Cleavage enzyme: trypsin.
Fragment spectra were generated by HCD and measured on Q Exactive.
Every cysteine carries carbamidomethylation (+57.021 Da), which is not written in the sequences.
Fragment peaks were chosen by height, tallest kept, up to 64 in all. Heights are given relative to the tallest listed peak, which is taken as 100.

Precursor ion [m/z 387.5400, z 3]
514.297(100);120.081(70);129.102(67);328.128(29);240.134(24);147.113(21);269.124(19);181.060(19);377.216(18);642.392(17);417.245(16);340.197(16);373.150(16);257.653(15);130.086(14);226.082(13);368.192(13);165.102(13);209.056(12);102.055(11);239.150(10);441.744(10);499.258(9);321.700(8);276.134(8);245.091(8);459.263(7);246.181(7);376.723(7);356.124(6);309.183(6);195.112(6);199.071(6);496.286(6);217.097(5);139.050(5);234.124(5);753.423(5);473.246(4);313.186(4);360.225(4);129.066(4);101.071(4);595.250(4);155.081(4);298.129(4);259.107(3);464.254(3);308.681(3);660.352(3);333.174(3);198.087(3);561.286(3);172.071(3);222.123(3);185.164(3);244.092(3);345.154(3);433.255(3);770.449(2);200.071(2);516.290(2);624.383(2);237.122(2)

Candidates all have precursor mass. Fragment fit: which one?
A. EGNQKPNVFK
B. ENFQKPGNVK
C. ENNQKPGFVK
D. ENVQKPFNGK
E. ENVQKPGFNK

Result: B, ENFQKPGNVK.

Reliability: very strong, 99%
Ion assignments: 514.30 is y5; 120.08 is immonium F; 129.10 is y1-H2O; 147.11 is y1; 269.12 is internal PGN; 377.22 is y7-NH3++; 642.39 is y6; 417.25 is y4; 373.15 is b3-H2O; 257.65 is y5++; 130.09 is y1-NH3; 226.08 is b2-H2O; 368.19 is internal PGNV; 102.06 is a1; 321.70 is y6++; 276.13 is internal FQ; 459.26 is y8++; 246.18 is y2; 753.42 is y7-NH3; 313.19 is y6-NH3++; 360.23 is y3; 101.07 is immonium Q; 155.08 is internal PG; 172.07 is internal GN; 244.09 is b2; 770.45 is y7; 516.29 is y9++